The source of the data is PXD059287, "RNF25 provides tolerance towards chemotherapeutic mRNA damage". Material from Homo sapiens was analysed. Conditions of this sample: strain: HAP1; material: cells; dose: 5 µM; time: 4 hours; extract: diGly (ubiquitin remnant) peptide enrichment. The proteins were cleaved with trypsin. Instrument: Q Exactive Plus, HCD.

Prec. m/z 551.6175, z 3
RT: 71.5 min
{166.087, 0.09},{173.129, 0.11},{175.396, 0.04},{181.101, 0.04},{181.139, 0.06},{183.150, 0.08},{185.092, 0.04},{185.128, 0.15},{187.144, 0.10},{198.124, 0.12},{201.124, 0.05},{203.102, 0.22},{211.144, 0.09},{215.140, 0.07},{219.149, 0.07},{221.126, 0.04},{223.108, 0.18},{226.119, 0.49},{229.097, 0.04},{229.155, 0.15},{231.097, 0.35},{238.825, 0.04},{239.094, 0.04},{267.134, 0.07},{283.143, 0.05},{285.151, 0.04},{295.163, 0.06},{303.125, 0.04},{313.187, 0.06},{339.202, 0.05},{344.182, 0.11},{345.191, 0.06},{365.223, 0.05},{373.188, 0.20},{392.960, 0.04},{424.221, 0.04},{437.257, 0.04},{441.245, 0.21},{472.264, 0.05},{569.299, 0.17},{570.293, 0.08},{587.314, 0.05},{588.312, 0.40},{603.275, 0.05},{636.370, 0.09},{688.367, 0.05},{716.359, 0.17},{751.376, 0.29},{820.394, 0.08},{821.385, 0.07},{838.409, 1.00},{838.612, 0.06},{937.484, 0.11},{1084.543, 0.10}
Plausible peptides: {"TELPQFVSYFQQR(+10)": 0.99}
PTMs: a heavy SILAC label on R13
Calculated monoisotopic mass: 1651.8234 Da
Precursor error: +4.4 ppm
Protein: Tubulin--tyrosine ligase-like protein 12 (TTLL12, Q14166)
Organism: Homo sapiens
Order not fixed by the main ion series: T1-E2, P4-Q5
Fragment matches: y6 at 838.41; int PQ at 226.12; y4 at 588.31; b2 at 231.10; y5 at 751.38; a2 at 203.10; y3 at 441.25; int PQF at 373.19; b6 at 716.36; b5 at 569.30; y1 at 185.13; int PQ-28 at 198.12; b3 at 344.18; y7 at 937.48; y8 at 1084.54; int LP at 211.14; y6-18 at 820.39; int LP-28 at 183.15; y6-17 at 821.39; y2 at 313.19; int LPQ at 339.20; a6 at 688.37; y3(2+) at 221.13; y3-17 at 424.22